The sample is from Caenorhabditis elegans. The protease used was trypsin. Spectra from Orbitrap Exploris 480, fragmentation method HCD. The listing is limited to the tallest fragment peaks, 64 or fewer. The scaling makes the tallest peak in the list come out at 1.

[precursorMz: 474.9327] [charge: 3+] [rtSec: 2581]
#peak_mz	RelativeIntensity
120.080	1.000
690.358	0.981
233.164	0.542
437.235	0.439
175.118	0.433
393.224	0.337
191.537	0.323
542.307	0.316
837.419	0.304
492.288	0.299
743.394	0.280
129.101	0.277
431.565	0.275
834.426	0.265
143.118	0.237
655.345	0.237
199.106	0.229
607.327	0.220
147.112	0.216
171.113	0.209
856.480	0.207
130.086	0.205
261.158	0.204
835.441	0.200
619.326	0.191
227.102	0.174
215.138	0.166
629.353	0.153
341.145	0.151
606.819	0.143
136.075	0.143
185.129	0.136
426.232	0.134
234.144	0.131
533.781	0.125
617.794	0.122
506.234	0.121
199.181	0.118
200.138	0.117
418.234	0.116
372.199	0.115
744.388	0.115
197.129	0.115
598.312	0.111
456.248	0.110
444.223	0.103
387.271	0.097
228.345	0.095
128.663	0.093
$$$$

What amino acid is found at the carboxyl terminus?
Arginine, R.

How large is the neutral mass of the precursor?
The expression (m/z − 1.00728) × 3 evaluates to 1421.776 Da.

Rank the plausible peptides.
IPENILNHVAFR
Assignment confidence: 99%

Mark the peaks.
- 175.118: y1
- 393.224: y3
- 492.288: y4
- 629.353: y5
- 743.394: y6
- 372.199: y6^2
- 856.480: y7
- 542.307: y9^2
- 606.819: y10^2
- 655.345: y11^2
- 437.235: y11^3
- 598.312: y10-17^2
- 341.145: int PEN
- 120.080: immonium F